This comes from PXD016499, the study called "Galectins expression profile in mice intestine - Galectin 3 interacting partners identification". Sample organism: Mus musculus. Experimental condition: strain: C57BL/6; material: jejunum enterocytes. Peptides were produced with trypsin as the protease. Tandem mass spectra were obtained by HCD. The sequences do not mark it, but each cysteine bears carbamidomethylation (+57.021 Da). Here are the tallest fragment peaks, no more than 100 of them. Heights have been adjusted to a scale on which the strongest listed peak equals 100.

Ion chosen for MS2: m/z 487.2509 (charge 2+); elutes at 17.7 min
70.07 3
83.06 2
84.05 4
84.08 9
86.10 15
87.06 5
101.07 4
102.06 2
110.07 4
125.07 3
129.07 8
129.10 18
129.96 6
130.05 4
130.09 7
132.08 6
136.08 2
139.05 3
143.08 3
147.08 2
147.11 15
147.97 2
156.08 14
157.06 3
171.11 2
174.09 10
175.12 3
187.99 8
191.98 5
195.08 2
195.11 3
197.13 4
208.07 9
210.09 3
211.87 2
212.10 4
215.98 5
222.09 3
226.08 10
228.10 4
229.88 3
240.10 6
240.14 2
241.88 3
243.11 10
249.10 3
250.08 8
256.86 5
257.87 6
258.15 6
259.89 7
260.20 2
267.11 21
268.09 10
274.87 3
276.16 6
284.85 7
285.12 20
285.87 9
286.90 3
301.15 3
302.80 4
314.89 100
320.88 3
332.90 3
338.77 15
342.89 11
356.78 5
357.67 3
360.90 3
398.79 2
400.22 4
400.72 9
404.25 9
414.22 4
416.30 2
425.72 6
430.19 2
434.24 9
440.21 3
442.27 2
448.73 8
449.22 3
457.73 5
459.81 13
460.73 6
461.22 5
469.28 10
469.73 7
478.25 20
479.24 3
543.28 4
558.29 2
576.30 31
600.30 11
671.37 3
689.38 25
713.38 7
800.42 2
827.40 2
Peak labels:
E-H2O immonium	84.05
K-NH3 immonium	84.08
L/I immonium	86.10
N immonium	87.06
Q immonium	101.07
E immonium	102.06
a1	129.07
y1-H2O	129.10
y1-NH3	130.09
y1	147.11
b1	157.06
y2-H2O	258.15
b2-H2O	267.11
b2-NH3	268.09
y2	276.16
b2	285.12
int. GDK	301.15
y7-H2O++	400.22
y7-NH3++	400.72
y3	404.25
int. GDKE	430.19
prec-H2O++	478.25
y5-H2O	558.29
y5	576.30
y6-H2O	671.37
y6	689.38
y7-NH3	800.42
b7	827.40
Best candidate: [Acetyl]-NQIGDKEK
Probability: 85%
Also possible: anything else 15%
Precursor error: -0.4 ppm
Intensity explained: 37%
Bond coverage: 6 of 7
Organism: Mus musculus
Neutral mass: 972.487 Da